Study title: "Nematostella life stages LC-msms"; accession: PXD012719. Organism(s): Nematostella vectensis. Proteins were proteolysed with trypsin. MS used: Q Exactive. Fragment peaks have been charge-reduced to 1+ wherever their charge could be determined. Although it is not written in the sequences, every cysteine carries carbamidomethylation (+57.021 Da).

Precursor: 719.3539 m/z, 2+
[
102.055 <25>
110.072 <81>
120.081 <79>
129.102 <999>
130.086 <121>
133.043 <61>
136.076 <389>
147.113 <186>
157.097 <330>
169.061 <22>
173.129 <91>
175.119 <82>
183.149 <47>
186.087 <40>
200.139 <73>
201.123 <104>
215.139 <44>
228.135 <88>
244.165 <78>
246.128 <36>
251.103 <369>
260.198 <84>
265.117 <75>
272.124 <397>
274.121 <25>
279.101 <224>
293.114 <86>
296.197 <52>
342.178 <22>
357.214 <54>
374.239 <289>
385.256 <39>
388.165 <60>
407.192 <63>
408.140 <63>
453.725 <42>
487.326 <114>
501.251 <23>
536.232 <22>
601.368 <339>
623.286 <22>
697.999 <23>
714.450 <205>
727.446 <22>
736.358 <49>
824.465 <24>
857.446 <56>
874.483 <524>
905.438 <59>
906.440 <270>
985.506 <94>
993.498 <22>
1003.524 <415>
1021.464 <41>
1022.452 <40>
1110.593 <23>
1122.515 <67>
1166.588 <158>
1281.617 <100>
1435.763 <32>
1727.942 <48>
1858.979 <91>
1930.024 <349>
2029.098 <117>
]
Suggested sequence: GVDYECININLK
Reliability: 99%
Lower-ranked matches: -
Modifications: only the fixed ones
Explained intensity: 66%
Backbone bonds with an ion: 10 of 11
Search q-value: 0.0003
From protein: Glutathione S-transferase omega (NEMVEDRAFT_v1g210927, A7SEA2)
Taxon: Nematostella vectensis
Residues the ladder does not order: G1-V2
Peaks accounted for: 102.055 = E immonium, 129.102 = a2, 130.086 = y1-17, 133.043 = C(cam) immonium, 136.076 = Y immonium, 147.113 = y1, 157.097 = b2, 200.139 = int IN-28, 228.135 = int IN, 246.128 = int CI-28, 260.198 = y2, 265.117 = int YE-28, 272.124 = b3, 274.121 = int CI, 293.114 = int YE, 342.178 = int NIN, 357.214 = y3-17, 374.239 = y3, 388.165 = int CIN, 408.140 = int DYE, 487.326 = y4, 501.251 = int CINI, 601.368 = y5, 714.450 = y6, 874.483 = y7, 985.506 = y8-18, 1003.524 = y8, 1166.588 = y9, 1281.617 = y10